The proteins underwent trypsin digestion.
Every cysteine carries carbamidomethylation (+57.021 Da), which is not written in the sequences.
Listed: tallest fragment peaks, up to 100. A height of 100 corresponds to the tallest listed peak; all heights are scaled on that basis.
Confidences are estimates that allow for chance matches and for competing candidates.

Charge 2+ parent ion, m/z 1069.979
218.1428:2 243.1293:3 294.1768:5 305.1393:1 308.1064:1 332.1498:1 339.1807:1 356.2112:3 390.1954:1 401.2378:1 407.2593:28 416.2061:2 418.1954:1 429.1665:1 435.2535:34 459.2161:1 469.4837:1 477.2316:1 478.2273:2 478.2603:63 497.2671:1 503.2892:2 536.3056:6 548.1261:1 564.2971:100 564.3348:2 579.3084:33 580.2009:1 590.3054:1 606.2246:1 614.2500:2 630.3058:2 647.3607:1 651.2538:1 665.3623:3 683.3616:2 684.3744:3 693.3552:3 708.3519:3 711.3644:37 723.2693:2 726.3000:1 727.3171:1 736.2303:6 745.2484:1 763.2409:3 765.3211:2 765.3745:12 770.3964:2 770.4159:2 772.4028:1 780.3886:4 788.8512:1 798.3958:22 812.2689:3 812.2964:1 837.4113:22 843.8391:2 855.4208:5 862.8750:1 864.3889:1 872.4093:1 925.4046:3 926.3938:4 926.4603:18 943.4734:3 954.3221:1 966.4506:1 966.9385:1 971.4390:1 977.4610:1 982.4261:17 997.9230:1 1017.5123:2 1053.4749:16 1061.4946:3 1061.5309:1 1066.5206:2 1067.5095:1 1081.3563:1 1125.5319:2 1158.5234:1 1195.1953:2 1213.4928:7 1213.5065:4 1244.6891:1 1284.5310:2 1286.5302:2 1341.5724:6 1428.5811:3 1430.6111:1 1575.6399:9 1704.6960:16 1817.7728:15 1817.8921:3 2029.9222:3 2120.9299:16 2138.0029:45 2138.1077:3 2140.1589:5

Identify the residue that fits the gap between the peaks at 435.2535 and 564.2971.
That is a gap of 129.0436, so it matches glutamate (E) (residue mass 129.0426).

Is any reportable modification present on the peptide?
Yes: cyclisation to pyroglutamate on the N-terminus.

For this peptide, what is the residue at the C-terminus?
The residue is lysine (K).

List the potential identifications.
1) [Gln->pyro-Glu]-QPLLEFSGACAGCGETPYAK (confidence 0.99)

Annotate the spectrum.
294.1768 -> a3; 435.2535 -> b4; 477.2316 -> int LEFS; 478.2603 -> y4; 536.3056 -> a5; 564.2971 -> b5; 579.3084 -> y5; 693.3552 -> b6-18; 708.3519 -> y6; 711.3644 -> b6; 765.3745 -> y7; 780.3886 -> b7-18; 798.3958 -> b7; 837.4113 -> b8-18; 843.8391 -> y16-18(2+); 855.4208 -> b8; 925.4046 -> y8; 926.4603 -> b9; 982.4261 -> y9; 1053.4749 -> y10; 1213.4928 -> y11; 1284.5310 -> y12; 1341.5724 -> y13; 1428.5811 -> y14; 1575.6399 -> y15; 1704.6960 -> y16; 1817.7728 -> y17

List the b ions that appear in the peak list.
b4, b5, b6, b7, b8 and b9.

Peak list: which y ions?
y4, y5, y6, y7, y8, y9, y10, y11, y12, y13, y14, y15, y16 and y17.

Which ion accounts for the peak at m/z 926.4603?
The ion b9 gives the peak at m/z 926.4603; it corresponds to the first 9 residues (QPLLEFSGA), charge 1+.

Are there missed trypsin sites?
No, none.